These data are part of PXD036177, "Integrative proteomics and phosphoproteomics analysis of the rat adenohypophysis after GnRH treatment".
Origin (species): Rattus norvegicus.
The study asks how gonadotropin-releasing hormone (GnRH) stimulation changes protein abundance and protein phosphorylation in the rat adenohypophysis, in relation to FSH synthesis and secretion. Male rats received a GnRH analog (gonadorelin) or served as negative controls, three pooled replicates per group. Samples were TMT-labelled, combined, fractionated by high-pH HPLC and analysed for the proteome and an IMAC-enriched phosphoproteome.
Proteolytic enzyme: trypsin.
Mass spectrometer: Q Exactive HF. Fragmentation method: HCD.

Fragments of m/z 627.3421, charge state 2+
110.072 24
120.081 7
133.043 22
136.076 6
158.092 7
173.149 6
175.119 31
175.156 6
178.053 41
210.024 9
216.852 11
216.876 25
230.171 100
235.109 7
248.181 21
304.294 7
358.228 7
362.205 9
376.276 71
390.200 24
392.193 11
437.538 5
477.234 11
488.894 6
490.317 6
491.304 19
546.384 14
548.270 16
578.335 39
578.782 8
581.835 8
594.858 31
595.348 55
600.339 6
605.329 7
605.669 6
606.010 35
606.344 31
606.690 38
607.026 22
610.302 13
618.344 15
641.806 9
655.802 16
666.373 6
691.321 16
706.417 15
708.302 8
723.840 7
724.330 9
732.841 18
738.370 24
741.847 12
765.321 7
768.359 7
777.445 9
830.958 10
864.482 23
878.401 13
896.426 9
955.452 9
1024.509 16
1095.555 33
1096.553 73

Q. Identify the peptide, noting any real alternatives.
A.
  (tmt)-C(cam)SAC(cam)GLK(tmt) (secure)

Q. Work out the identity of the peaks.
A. 133.043 imm. C(cam), 230.171 cleaved tag, 362.205 a1, 376.276 y1, 390.200 b1, 477.234 b2, 546.384 y3, 548.270 b3, 618.344 precursor-H2O 2+, 706.417 y4, 708.302 b4, 765.321 b5, 777.445 y5, 864.482 y6, 878.401 b6

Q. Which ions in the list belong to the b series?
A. b1, b2, b3, b4, b5 and b6.

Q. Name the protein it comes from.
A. Uridine phosphorylase (Upp1, Q499V1), residues 260 to 266.

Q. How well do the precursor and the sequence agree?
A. The calculated m/z is 627.3410, so the error is +1.8 ppm.

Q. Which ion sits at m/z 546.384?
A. Identity of m/z 546.384: y3 - the last 3 residues (GLK), charge 1+.